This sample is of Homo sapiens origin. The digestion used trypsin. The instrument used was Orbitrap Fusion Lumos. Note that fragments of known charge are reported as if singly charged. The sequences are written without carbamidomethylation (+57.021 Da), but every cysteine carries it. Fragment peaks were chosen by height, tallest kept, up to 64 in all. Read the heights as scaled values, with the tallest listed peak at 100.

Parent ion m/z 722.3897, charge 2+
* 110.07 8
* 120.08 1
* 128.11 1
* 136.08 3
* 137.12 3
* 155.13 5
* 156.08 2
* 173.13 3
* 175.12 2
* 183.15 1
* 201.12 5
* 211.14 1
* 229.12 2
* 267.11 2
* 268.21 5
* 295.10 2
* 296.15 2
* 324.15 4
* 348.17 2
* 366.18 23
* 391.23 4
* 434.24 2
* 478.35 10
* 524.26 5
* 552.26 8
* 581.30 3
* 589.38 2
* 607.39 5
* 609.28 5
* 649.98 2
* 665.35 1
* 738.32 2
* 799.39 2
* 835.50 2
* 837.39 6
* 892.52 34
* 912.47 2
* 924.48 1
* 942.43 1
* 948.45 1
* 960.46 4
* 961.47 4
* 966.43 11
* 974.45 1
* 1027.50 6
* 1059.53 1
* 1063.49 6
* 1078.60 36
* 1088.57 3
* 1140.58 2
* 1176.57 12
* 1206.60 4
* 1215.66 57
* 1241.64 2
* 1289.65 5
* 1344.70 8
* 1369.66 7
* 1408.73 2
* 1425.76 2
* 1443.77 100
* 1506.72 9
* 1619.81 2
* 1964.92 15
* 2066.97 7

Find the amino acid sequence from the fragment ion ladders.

The precursor has m/z 722.3897 and charge 2+, which gives a neutral mass of 1442.765 Da.

y fragments, read from the C-terminus, starting with one water and one proton (19.018):
y1 155.13: +136.11 = K(+8.01)
y2 268.21: +113.08 = L/I
y4 478.35: +210.14 = possibly L/I + P (order not shown)
y5 607.39: +129.04 = E
y7 835.50: +228.11 = possibly D + L/I, or E + V, or M + P (order not shown)
y8 892.52: +57.02 = G
y9 1078.60: +186.08 = W
y10 1215.66: +137.06 = H
y11 1344.70: +129.04 = E
MH+ minus the last y ion: 99.07 = V

From a start of one proton (1.007), the b ions read from the N-terminal end:
b2 229.12: +228.11 = possibly D + L/I, or E + V, or M + P (order not shown)
b3 366.18: +137.06 = H
b4 552.26: +186.08 = W
b5 609.28: +57.02 = G
b7 837.39: +228.11 = possibly D + L/I, or E + V, or M + P (order not shown)
b8 966.43: +129.04 = E
b9 1063.49: +97.06 = P
b10 1176.57: +113.08 = L/I
b11 1289.65: +113.08 = L/I
The whole peptide (MH+ - H2O) lies 136.11 above the last b ion, matching K(+8.01)

Reading, N- to C-terminus: VEHWG[228.11 Da]EPLLK(+8) (unresolved stretches are given as masses). L = Leu or Ile.

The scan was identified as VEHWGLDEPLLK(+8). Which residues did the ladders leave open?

Gap 228.11 -> LD (228.111)
The whole peptide comes to 1442.765 Da, against 1442.765 measured.

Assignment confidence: 0.99
What each peak is: 1443.77: precursor, 1215.66: y10, 1078.60: y9, 892.52: y8, 366.18: b3, 1176.57: b10, 966.43: b8, 478.35: y4, 552.26: b4, 110.07: Imm-H, 1344.70: y11, 837.39: b7, 1063.49: b9, 607.39: y5, 268.21: y2, 609.28: b5, 155.13: y1, 524.26: a4, 1289.65: b11, 201.12: a2, 324.15: int(HW), 137.12: y1-H2O, 348.17: b3-H2O, 229.12: b2, 267.11: int(EH), 835.50: y7, 589.38: y5-H2O, 296.15: int(HW-CO), 211.14: int(PL), 183.15: int(PL-CO)